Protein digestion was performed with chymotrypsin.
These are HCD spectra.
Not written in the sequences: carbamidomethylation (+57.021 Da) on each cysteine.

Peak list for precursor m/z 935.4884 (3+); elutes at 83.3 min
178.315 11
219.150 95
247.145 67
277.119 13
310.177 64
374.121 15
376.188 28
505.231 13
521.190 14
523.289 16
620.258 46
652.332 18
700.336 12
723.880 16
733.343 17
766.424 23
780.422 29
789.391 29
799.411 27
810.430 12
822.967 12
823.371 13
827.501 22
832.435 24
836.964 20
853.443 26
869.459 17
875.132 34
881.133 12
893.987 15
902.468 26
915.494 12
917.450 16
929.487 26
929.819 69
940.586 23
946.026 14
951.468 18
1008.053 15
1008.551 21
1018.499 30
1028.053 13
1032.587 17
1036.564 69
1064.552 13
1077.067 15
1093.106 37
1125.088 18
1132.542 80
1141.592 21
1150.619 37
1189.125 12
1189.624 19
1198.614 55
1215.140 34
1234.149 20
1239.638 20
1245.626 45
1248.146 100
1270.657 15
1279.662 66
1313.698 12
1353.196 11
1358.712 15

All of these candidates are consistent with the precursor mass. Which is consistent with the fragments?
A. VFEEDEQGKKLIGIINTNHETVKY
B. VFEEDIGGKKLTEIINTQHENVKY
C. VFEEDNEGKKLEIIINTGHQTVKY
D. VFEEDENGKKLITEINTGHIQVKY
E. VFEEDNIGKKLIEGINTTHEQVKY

B, i.e. VFEEDIGGKKLTEIINTQHENVKY.

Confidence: very high
Peak labels: y2 at 310.177, y4 at 523.289, y5 at 652.332, y6 at 789.391, y7 at 917.450, y8 at 1018.499, y9 at 1132.542, y10 at 1245.626, y11 at 1358.712, y15 2+ at 915.494, y17 2+ at 1008.053, y18 2+ at 1036.564, y19 2+ at 1093.106, y20 2+ at 1150.619, y21 2+ at 1215.140, y21 3+ at 810.430, y22 2+ at 1279.662, y22 3+ at 853.443, y23 2+ at 1353.196, y23 3+ at 902.468, b2 at 247.145, b3 at 376.188, b4 at 505.231, b5 at 620.258, b6 at 733.343, b13 2+ at 723.880, b14 2+ at 780.422, b15 2+ at 836.964, b16 2+ at 893.987, b19 2+ at 1077.067, b20 2+ at 1141.592, b21 2+ at 1198.614, b22 2+ at 1248.146, y18-NH3 2+ at 1028.053, y22-H2O 2+ at 1270.657, b22-NH3 2+ at 1239.638, a2 at 219.150, precursor-H2O 3+ at 929.487, precursor-NH3 3+ at 929.819, int(FE) at 277.119, int(EED) at 374.121, int(FEED) at 521.190, y17 2+ iso1 at 1008.551